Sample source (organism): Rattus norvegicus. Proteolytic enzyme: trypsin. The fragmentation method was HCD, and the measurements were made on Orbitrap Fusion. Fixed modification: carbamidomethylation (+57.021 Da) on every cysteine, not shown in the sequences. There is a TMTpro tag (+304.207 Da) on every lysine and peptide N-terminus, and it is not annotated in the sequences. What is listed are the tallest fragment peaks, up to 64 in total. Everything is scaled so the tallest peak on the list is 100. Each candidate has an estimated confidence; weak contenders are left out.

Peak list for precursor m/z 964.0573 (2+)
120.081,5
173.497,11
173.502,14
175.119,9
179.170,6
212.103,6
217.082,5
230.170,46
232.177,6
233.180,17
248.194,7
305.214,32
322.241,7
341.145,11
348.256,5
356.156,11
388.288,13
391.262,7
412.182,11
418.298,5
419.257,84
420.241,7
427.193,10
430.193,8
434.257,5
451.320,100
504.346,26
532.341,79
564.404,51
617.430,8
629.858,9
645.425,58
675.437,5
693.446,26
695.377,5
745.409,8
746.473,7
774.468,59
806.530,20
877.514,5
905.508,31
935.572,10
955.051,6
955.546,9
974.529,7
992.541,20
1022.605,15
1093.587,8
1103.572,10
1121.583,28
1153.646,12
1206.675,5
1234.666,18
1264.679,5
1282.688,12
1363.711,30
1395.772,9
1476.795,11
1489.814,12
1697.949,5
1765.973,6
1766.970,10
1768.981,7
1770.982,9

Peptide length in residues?
11 amino acid residues.

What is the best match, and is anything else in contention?
1. NLIEMSELEIK, probability 99%

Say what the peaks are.
y1 = 451.32, b1 = 419.26, b2 = 532.34, b4 = 774.47, b3 = 645.43, y2 = 564.40, whole tag = 305.21, b5 = 905.51, b9 = 1363.71, b7 = 1121.58, a2 = 504.35, y3 = 693.45, y4 = 806.53, b6 = 992.54, b8 = 1234.67, y6 = 1022.61, y8 = 1282.69, y7 = 1153.65, b10 = 1476.80, y5 = 935.57, b7-H2O = 1103.57, y9 = 1395.77, parent-NH3 2+ = 955.55, a3 = 617.43, a7 = 1093.59, a1 = 391.26, a4 = 746.47, b6-H2O = 974.53, parent-H2O 2+ = 955.05, internal-SE = 217.08, y3-H2O = 675.44, a8 = 1206.68, y8-H2O = 1264.68, a5 = 877.51

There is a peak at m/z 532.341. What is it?
That peak, m/z 532.341, is b2: the first 2 residues (NL), charge 1+.